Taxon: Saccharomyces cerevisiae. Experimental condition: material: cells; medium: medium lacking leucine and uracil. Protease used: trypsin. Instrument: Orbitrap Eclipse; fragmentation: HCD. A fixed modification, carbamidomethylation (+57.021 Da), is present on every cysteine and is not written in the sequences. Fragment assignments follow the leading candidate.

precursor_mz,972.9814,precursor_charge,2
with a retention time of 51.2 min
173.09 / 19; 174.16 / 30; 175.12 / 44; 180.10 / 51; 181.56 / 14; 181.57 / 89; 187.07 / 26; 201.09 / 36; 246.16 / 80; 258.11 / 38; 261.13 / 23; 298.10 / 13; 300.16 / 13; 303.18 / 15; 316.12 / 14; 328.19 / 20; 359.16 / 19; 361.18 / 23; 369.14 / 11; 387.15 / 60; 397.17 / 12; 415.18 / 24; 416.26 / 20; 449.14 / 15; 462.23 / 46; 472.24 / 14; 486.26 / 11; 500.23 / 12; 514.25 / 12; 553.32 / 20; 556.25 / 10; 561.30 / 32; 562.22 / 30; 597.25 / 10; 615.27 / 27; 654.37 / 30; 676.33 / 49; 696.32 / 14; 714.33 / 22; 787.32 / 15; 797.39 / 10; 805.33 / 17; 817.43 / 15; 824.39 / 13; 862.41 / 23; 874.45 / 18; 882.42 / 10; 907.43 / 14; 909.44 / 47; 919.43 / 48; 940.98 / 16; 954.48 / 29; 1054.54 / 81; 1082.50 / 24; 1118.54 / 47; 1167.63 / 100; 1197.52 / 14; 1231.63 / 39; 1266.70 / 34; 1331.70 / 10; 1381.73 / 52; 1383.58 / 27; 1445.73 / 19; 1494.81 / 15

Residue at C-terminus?
Arginine, symbol R.

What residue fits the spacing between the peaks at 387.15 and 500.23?
The gap equals 113.08 and corresponds to leucine or isoleucine (L/I), which has a residue mass of 113.08.

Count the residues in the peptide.
17 residues long.

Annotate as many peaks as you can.
173.09 is a2, 175.12 is y1, 201.09 is b2, 258.11 is b3, 298.10 is internal-EGE-H2O, 300.16 is internal-GEI, 303.18 is y2, 316.12 is internal-EGE, 328.19 is internal-IDV, 359.16 is a4, 369.14 is b4-H2O, 387.15 is b4, 415.18 is internal-GEID, 416.26 is y3, 472.24 is a5, 486.26 is y8++, 500.23 is b5, 553.32 is y4, 556.25 is internal-PGYTH, 597.25 is b6-H2O, 615.27 is b6, 654.37 is y5, 696.32 is b7-H2O, 714.33 is b7, 817.43 is y6, 874.45 is y7, 940.98 is prec-CH4SO++, 954.48 is y8-NH3, 1054.54 is y9-CH4SO, 1118.54 is y9, 1167.63 is y10-CH4SO, 1231.63 is y10, 1266.70 is y11-CH4SO, 1381.73 is y12-CH4SO, 1445.73 is y12, 1494.81 is y13-CH4SO

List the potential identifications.
1) AEGEIDVLM[Oxidation]PGYTHLQR, almost certain

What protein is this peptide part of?
Argininosuccinate lyase (ARG4, P04076), residues 149 to 165.

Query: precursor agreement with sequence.
The deviation from the calculated m/z of 972.9778 is +3.7 ppm.